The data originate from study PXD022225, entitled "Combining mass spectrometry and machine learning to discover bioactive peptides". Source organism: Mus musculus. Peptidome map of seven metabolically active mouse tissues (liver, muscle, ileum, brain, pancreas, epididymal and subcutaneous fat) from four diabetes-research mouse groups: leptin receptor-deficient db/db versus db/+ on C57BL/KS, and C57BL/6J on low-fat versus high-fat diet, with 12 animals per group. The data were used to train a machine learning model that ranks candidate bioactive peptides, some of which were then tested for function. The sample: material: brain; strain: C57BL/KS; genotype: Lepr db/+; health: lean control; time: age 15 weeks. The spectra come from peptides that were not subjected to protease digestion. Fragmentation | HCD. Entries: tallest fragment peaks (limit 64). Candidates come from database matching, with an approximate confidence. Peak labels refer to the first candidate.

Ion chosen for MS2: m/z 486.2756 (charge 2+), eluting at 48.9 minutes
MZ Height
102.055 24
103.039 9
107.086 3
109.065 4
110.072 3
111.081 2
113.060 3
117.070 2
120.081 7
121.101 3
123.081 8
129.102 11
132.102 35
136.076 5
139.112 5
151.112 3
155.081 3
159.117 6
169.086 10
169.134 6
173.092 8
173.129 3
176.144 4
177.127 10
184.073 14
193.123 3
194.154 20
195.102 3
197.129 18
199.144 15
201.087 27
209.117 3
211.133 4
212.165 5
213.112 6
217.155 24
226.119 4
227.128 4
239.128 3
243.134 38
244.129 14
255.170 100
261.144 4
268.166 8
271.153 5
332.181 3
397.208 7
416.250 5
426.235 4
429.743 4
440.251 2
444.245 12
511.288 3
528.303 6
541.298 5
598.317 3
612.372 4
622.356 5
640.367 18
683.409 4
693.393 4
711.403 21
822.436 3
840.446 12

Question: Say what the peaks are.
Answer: {"132.10": "y1+", "261.14": "y2+", "332.18": "y3+", "528.30": "y5+", "244.13": "b2+", "444.25": "b4+", "541.30": "b5+", "271.15": "b5++", "640.37": "b6+", "711.40": "b7+", "840.45": "b8+", "243.13": "y2-H2O+", "226.12": "b2-H2O+", "426.24": "b4-H2O+", "622.36": "b6-H2O+", "693.39": "b7-H2O+", "822.44": "b8-H2O+", "416.25": "a4+", "612.37": "a6+", "683.41": "a7+", "268.17": "int. PVA", "397.21": "int. PVAE", "102.06": "immonium E"}

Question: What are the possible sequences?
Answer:
1) KDSIPVAEL (prob. 99%)

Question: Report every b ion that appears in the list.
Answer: b2, b4, b5, b6, b7 and b8.

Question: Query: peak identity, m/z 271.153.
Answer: mz=271.153; ion=b5++; description=the first 5 residues (KDSIP), charge 2+